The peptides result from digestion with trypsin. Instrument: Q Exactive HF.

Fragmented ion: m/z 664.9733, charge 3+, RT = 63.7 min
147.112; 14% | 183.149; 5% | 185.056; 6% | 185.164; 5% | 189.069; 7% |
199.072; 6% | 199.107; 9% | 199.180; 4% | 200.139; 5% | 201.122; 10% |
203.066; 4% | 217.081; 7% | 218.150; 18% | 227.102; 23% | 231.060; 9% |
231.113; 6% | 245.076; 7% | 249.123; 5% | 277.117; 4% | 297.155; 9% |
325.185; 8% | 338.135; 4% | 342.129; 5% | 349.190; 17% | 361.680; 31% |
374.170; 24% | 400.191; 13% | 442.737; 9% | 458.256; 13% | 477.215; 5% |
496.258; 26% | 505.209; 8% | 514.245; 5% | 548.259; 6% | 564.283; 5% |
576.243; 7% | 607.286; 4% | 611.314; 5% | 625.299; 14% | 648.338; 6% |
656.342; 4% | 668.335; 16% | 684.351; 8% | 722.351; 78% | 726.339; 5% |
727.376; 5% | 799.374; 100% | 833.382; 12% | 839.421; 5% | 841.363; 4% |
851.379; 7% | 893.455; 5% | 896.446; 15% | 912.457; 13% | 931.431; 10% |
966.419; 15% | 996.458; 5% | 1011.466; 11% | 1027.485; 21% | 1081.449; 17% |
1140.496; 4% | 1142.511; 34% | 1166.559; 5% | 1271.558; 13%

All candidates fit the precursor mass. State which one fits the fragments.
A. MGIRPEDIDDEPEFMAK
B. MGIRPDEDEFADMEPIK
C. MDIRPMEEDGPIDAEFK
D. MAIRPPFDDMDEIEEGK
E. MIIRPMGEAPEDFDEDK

Pick A, MGIRPEDIDDEPEFMAK. Matched fragment ions of the b and y series: 20 for A, 6 for B, 3 for C, 2 for D and 2 for E.

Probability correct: 99%
Peak labels:
147.112  y1
218.150  y2
349.190  y3
496.258  y4
625.299  y5
722.351  y6
361.680  y6++
966.419  y8
1081.449  y9
931.431  y16++
189.069  b2
458.256  b4
684.351  b6
799.374  b7
400.191  b7++
912.457  b8
1027.485  b9
514.245  b9++
1142.511  b10
1271.558  b11
200.139  y2-H2O
201.122  y2-NH3
607.286  y5-H2O
833.382  y7-H2O
199.107  PE-CO internal
203.066  DD-CO internal
217.081  ED-CO internal
227.102  PE internal
231.060  DD internal
245.076  ED internal
249.123  EF-CO internal
277.117  EF internal
342.129  PED internal
374.170  PEF internal
505.209  PEFM internal
576.243  PEFMA internal